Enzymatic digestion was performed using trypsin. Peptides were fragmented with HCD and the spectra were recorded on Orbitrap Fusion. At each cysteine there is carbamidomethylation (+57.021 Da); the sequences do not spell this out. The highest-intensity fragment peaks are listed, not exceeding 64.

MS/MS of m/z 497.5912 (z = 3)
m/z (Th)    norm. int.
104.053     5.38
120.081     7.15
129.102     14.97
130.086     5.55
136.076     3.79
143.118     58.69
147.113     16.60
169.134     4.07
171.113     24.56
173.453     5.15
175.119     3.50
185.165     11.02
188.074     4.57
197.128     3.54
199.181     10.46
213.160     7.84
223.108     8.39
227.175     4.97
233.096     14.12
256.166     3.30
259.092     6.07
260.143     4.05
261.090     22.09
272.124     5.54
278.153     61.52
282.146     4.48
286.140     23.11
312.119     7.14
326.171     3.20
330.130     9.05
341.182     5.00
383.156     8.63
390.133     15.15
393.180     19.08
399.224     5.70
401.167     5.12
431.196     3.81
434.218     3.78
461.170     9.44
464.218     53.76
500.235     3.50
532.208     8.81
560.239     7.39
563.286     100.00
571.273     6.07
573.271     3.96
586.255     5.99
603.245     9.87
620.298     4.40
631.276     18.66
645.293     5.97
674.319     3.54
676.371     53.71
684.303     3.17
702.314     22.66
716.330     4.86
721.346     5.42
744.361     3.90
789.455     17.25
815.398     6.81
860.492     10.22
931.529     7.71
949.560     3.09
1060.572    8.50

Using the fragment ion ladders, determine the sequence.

Precursor m/z 497.5912 at 3+ works out to 1489.752 Da neutral mass.

y ions in order from the C-terminus, measured from water plus a proton (19.018):
y1 147.113: +128.095 = K
y2 278.153: +131.040 = M
y3 393.180: +115.027 = D
y4 464.218: +71.038 = A
y5 563.286: +99.068 = V
y6 676.371: +113.085 = L/I
y7 789.455: +113.084 = L/I
y8 860.492: +71.037 = A
y9 931.529: +71.037 = A
y10 1060.572: +129.043 = E
Taking the last y ion from MH+ leaves 430.19 = unidentified residues

Beginning at a proton (1.007), read the b ions from the N-terminus:
b2 171.113: +170.106 = a gap that could be A + V, or G + L/I
b4 431.196: +260.083 = a gap that could be E + M
b5 560.239: +129.043 = E
b6 631.276: +71.037 = A
b7 702.314: +71.038 = A
b8 815.398: +113.084 = L/I

Partial sequence: <gap 170.106><gap 260.083>EAALLVADMK. Leu and Ile weigh the same, so both are written L.

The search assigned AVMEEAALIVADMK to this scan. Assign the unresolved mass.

The gap of 170.106 is AV, calculated 170.106.
The gap of 260.083 is ME, calculated 260.083.
Whole peptide: calculated 1489.752 Da, measured 1489.752.

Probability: 99%
Annotation:
mz,ion
147.113,y1
278.153,y2
393.180,y3
464.218,y4
563.286,y5
282.146,y5(2+)
676.371,y6
789.455,y7
860.492,y8
931.529,y9
1060.572,y10
171.113,b2
431.196,b4
560.239,b5
631.276,b6
702.314,b7
815.398,b8
129.102,y1-H2O
130.086,y1-NH3
260.143,y2-H2O
684.303,b7-H2O
143.118,a2
674.319,a7
185.165,int(IV-CO)
199.181,int(LI-CO)
213.160,int(IV)
227.175,int(LI)
233.096,int(ME-CO)
256.166,int(AAL)
259.092,int(EE)
261.090,int(ME)
272.124,int(EAA)
286.140,int(VAD)
312.119,int(EEA-H2O)
330.130,int(EEA)
390.133,int(MEE)
399.224,int(IVAD)
401.167,int(EEAA)
461.170,int(MEEA)
104.053,M immonium